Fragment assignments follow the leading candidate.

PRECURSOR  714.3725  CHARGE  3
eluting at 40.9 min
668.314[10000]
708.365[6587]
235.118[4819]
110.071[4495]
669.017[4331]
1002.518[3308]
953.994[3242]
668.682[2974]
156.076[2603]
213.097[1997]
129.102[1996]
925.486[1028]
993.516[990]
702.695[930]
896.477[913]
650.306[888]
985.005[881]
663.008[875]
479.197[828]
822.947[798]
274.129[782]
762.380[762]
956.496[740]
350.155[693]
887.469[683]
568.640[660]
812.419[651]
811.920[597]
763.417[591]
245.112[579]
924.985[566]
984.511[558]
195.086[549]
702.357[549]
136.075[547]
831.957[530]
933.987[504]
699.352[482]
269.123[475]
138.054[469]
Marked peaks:
- 156.076: y_1+
- 213.097: y_2+
- 350.155: y_3+
- 479.197: y_4+
- 762.380: y_13++
- 811.920: y_14++
- 925.486: y_16++
- 953.994: y_17++
- 1002.518: y_18++
- 668.682: y_18+++
- 235.118: b_2+
- 831.957: b_15++
- 896.477: b_16++
- 993.516: b_18++
- 195.086: y_2-H2O+
- 274.129: b_3-H2O+
- 822.947: b_15-H2O++
- 887.469: b_16-H2O++
- 956.496: b_17-NH3++
- 984.511: b_18-H2O++
- 985.005: b_18-NH3++
- 708.365: precursor-H2O+++
- 269.123: internal-PGN
- 110.071: H immonium
- 669.017: y_18+++ 13C
- 812.419: y_14++ 13C
Match: HPGNLVIKQRFSGIDEHGH
Probability: 99%
Formula: C94H145N31O27; Calculated mass: 2140.0926 Da; Error: +1.4 ppm; Matched intensity: 70%; Protein's organism: Homo sapiens; Observed mass: 2140.096 Da

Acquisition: Taxon: Homo sapiens. Conditions of this sample: material: tumor tissue; clinical group: clear cell renal cell carcinoma; extract: HLA class II peptides (Tü39 and L243 immunoprecipitation). The samples were not digested with a protease. Setup: LTQ Orbitrap, HCD.